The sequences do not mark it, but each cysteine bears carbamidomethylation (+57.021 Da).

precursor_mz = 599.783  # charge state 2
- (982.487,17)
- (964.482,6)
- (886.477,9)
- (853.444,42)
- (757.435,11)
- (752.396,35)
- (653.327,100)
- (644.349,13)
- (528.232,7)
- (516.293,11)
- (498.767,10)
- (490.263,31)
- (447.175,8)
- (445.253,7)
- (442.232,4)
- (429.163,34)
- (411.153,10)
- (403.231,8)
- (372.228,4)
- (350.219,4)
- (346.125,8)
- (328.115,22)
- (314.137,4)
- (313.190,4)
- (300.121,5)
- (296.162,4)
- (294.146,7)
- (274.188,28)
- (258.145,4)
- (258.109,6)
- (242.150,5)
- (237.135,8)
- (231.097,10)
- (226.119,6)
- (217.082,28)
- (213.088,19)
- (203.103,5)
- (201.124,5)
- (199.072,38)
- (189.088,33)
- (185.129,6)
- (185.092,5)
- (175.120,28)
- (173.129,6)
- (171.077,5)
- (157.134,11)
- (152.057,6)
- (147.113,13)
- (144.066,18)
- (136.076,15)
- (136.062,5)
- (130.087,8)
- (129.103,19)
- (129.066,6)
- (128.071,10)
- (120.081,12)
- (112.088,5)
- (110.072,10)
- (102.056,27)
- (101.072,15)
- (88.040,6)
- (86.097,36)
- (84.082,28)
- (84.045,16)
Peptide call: DTETVYSEVR
Match confidence: high
Modified residues: none | Molecular formula: C50H79N13O21 | Theoretical neutral mass: 1197.5513 Da | Explained intensity: 63% | Cleavages seen: 8 of 9 | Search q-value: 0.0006 | Source protein: Platelet endothelial cell adhesion molecule (PECAM1, P16284) | Residues: 708-717 | Order not fixed by the main ion series: D1-T2
Fragment assignments: {"y5": 653.33, "y7": 853.44, "b2-H2O": 199.07, "y6": 752.40, "b4-H2O": 429.16, "a2": 189.09, "y4": 490.26, "y1": 175.12, "b2": 217.08, "y2": 274.19, "immonium E": 102.06, "b3-H2O": 328.12, "TE-H2O internal": 213.09, "y8": 982.49, "immonium E-H2O": 84.05, "immonium Y": 136.08, "TE internal": 231.10, "b4": 447.18, "y3": 403.23, "b3": 346.13, "b5-H2O": 528.23, "a1": 88.04, "TV-CO internal": 173.13, "y8-H2O": 964.48, "TV internal": 201.12, "immonium R-NH3": 112.09, "TE-CO internal": 203.10}

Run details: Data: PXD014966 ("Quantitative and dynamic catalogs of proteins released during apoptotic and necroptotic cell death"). Organism(s): Homo sapiens. Experimental condition: time: 3 h; method: label-free. The sample was digested using trypsin. The method of fragmentation was HCD.